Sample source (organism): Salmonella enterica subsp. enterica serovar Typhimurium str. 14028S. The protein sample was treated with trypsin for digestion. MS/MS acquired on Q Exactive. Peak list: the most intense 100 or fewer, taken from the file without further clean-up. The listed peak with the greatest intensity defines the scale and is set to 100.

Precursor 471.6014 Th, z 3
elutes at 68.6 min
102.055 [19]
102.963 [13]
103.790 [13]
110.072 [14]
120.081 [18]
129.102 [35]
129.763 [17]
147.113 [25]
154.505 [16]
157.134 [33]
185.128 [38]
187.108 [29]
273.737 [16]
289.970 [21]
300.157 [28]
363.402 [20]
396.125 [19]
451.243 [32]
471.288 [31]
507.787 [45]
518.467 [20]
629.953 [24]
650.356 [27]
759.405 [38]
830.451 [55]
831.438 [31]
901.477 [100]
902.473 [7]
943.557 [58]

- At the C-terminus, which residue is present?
  Lysine, K.

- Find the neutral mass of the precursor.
  1411.782 Da. Working: subtract the proton mass 1.00728 from the m/z, then multiply by 3.

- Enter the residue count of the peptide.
  14 residues in total.

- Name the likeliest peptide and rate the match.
  #1 LADVLAAANARAEK: 0.99

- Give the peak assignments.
  147.11 (y(1)), 759.41 (y(7)), 830.45 (y(8)), 901.48 (y(9)), 451.24 (y(9)++), 507.79 (y(10)++), 650.36 (y(13)++), 185.13 (b(2)), 300.16 (b(3)), 129.10 (y(1)-H2O), 157.13 (a(2)), 102.06 (E immonium), 902.47 (y(9) M+1)

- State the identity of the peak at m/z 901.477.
  The peak at m/z 901.477 belongs to y(9), i.e. the last 9 residues (AAANARAEK), charge 1+.

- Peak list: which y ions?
  y1, y7, y8, y9, y10 and y13.

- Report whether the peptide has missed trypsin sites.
  Yes, 1; the enzyme did not cut after R11.

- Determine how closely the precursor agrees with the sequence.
  Compared with the calculated m/z (471.6001), the error amounts to +2.9 ppm.